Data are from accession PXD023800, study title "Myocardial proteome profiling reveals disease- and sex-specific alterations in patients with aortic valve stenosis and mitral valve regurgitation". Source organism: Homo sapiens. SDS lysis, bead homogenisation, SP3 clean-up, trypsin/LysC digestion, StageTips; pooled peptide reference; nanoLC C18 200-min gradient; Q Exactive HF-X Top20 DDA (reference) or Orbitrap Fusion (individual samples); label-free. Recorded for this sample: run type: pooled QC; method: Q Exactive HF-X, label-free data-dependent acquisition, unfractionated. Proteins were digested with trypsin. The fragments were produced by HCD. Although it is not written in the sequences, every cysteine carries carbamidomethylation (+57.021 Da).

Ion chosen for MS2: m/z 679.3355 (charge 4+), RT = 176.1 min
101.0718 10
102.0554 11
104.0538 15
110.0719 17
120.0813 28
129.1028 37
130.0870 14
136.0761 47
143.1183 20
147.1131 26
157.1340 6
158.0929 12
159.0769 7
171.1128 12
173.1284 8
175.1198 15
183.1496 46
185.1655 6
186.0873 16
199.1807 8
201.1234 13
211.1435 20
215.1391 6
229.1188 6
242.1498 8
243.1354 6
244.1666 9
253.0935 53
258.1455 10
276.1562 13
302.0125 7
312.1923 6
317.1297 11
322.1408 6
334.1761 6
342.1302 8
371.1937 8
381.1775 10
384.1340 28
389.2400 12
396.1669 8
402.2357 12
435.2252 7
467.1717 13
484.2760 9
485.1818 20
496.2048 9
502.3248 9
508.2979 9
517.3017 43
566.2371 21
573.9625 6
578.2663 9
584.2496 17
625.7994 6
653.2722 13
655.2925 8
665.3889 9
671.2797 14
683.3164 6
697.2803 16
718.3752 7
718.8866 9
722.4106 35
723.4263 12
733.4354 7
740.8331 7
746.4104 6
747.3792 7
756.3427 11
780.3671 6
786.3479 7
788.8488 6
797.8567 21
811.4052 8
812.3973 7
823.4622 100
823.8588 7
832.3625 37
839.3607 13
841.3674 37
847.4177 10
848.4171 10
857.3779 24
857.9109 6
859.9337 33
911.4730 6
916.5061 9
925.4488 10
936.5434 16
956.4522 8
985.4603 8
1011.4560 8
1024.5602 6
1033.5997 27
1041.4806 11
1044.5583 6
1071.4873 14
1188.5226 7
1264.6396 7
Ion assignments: 147.1131 (y1) | 276.1562 (y2) | 389.2400 (y3) | 502.3248 (y4) | 665.3889 (y5) | 722.4106 (y6) | 823.4622 (y7) | 936.5434 (y8) | 1033.5997 (y9) | 517.3017 (y9++) | 253.0935 (b2) | 384.1340 (b3) | 485.1818 (b4) | 584.2496 (b5) | 671.2797 (b6) | 985.4603 (b8) | 625.7994 (b11++) | 683.3164 (b12++) | 740.8331 (b13++) | 797.8567 (b15++) | 841.3674 (b16++) | 129.1028 (y1-H2O) | 130.0870 (y1-NH3) | 258.1455 (y2-H2O) | 508.2979 (y9-H2O++) | 467.1717 (b4-H2O) | 566.2371 (b5-H2O) | 653.2722 (b6-H2O) | 839.3607 (b7-H2O) | 788.8488 (b15-H2O++) | 832.3625 (b16-H2O++) | 159.0769 (int(TG)) | 173.1284 (int(TV-CO)) | 183.1496 (int(PI-CO)) | 201.1234 (int(TV)) | 211.1435 (int(PI)) | 215.1391 (int(IT)) | 243.1354 (int(LE)) | 312.1923 (int(PIT)) | 322.1408 (int(TGY)) | 334.1761 (int(GYL)) | 381.1775 (int(PPAD)) | 435.2252 (int(ITGY)) | 496.2048 (int(PPADD)) | 102.0554 (immonium E) | 104.0538 (immonium M) | 110.0719 (immonium H) | 136.0761 (immonium Y)
Leading candidate: DHMTVSWKPPADDGGSPITGYLLEK (confidence 99%)
Mods: none | Chemical formula: C121H184N30O39S | Error: +2.6 ppm | Bonds covered: 19 of 24 | From protein: Titin (TTN, Q8WZ42) | Location: 20429-20453 | Organism: Homo sapiens